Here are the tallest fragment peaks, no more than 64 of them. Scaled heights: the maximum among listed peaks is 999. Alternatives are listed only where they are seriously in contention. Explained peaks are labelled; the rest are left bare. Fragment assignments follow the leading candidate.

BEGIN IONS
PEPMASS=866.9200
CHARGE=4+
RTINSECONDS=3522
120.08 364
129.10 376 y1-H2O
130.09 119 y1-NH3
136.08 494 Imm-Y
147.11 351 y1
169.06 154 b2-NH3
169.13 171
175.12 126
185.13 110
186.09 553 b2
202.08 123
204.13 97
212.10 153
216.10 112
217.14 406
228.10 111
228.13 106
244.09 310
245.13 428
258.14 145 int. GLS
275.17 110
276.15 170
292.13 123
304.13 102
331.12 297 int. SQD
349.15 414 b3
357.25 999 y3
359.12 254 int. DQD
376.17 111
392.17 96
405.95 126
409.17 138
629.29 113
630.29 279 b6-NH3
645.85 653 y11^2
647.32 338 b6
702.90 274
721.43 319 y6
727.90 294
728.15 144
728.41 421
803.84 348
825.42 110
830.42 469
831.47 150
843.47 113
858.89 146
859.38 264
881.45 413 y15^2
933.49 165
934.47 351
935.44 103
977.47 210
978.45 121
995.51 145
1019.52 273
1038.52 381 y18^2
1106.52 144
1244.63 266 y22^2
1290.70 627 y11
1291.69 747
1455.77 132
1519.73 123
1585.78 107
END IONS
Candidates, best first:
#1 GQYQGLSQDPN(+0.98)SLSNLDQDLPNNMIHQVPIK | 55%
#2 GQYQGLSQDPNSLSN(+0.98)LDQDLPNNMIHQVPIK | 30%
Precursor neutral mass: 3463.651 Da

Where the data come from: organism=Homo sapiens. Digestion enzyme: trypsin. Fragmented using HCD.